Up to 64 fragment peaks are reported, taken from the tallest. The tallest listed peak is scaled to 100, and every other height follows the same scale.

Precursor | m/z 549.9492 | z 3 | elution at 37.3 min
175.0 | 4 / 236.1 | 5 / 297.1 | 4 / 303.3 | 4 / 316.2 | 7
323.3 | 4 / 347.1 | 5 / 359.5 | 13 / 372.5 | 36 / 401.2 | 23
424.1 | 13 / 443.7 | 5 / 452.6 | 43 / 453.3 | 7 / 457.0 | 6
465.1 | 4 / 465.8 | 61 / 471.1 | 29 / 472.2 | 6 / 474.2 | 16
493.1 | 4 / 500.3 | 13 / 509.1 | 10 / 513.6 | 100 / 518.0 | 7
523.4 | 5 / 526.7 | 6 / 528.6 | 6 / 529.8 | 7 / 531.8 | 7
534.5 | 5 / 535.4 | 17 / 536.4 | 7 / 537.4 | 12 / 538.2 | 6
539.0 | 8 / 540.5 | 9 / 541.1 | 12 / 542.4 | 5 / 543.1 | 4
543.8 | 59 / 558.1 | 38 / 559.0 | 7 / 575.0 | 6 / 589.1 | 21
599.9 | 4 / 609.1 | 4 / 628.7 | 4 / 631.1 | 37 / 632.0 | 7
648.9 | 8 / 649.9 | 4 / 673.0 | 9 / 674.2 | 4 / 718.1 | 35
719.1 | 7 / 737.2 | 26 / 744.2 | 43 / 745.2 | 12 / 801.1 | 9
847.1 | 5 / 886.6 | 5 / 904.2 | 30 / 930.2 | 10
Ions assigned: y1 +R = 175.0, y4 +PAQ = 471.1, y5 +S = 558.1, y6 +C[Carbamidomethyl] = 718.1, y6++ = 359.5, y7 +E = 847.1, y7++ = 424.1, y8 +G = 904.2, y8++ = 452.6, y9++ +L = 509.1, b3 +[TMT6plex]-SSN = 518.0, b4 +L = 631.1, b5 +L = 744.2, b5++ = 372.5, b6 +G = 801.1, b6++ = 401.2, b7 +E = 930.2, b7++ = 465.8, b9++ +C[Carbamidomethyl]S = 589.1, b11++ +PA = 673.0, b12++ +Q = 737.2, y5-NH3 = 541.1, prec-H2O+++ = 543.8, y4 isotope = 472.2, y5 isotope = 559.0, b4 isotope = 632.0, y6 isotope = 719.1, b5 isotope = 745.2
Sequence: [TMT6plex]-SSNLLGEC[Carbamidomethyl]SPAQR
P(correct): 0.99
PTMs: a TMT 6/10/11-plex tag on the N-terminus and carbamidomethylation on C8 | Chemical formula: C64[13C]4H115N20[15N]O24S | Theoretical neutral mass: 1646.8249 Da | Explained intensity: 65% | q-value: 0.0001 | Species: Mus musculus

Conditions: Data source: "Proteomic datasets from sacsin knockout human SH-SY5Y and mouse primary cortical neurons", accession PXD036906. The sample was taken from Mus musculus. The digestion used trypsin. The peptide ions were fragmented by CID. Fragment m/z values are accurate only to about 0.5.